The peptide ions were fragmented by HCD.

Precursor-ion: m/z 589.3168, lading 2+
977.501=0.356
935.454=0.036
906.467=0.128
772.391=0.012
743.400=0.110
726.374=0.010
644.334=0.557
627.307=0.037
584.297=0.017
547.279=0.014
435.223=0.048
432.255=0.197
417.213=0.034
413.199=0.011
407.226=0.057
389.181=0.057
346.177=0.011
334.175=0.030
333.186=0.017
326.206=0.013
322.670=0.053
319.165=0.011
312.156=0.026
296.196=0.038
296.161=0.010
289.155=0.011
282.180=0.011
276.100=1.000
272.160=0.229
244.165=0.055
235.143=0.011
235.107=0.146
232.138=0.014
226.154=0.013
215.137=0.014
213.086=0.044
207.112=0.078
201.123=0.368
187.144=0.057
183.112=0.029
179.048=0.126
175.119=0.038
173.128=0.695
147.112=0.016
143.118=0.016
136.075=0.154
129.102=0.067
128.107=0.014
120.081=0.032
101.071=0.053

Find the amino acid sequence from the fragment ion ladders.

The uncharged mass of the precursor at m/z 589.3168 (2+) is 1176.619 Da.

The y series is read from the C-terminus and starts from water plus a proton (19.018):
y1 175.119: +156.101 = R
y2 232.138: +57.019 = G
y3 333.186: +101.048 = T
y4 432.255: +99.069 = V
y5 547.279: +115.024 = D
y6 644.334: +97.055 = P
y7 743.400: +99.066 = V
y8 906.467: +163.067 = Y
y9 977.501: +71.034 = A
Mass difference, last y ion to MH+: 200.13 = a gap, perhaps L/I + S, or T + V

Take a proton (1.007) as the start and read the b series from the N-terminus:
b2 201.123: +200.116 = a gap, perhaps L/I + S, or T + V
b3 272.160: +71.037 = A
b4 435.223: +163.063 = Y

From these steps alone: {200.116}AYVPDVTGR.

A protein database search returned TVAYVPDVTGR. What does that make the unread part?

The gap of 200.116 is TV, calculated 200.116.
Whole peptide: calculated 1176.614 Da, measured 1176.619.

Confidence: 90%
Matched peaks: y(1)+ +R (175.119), y(2)+ +G (232.138), y(3)+ +T (333.186), y(4)+ +V (432.255), y(5)+ +D (547.279), y(6)+ +P (644.334), y(6)++ (322.670), y(7)+ +V (743.400), y(8)+ +Y (906.467), y(9)+ +A (977.501), b(2)+ +TV (201.123), b(3)+ +A (272.160), b(4)+ +Y (435.223), y(6)-NH3+ (627.307), y(7)-NH3+ (726.374), b(2)-H2O+ (183.112), b(4)-H2O+ (417.213), a(2)+ (173.128), a(3)+ (244.165), a(4)+ (407.226), int(AY-CO) (207.112), int(PD) (213.086), int(AY) (235.107), int(VPD) (312.156), int(VAY) (334.175), int(PDVT) (413.199), imm Y (136.075)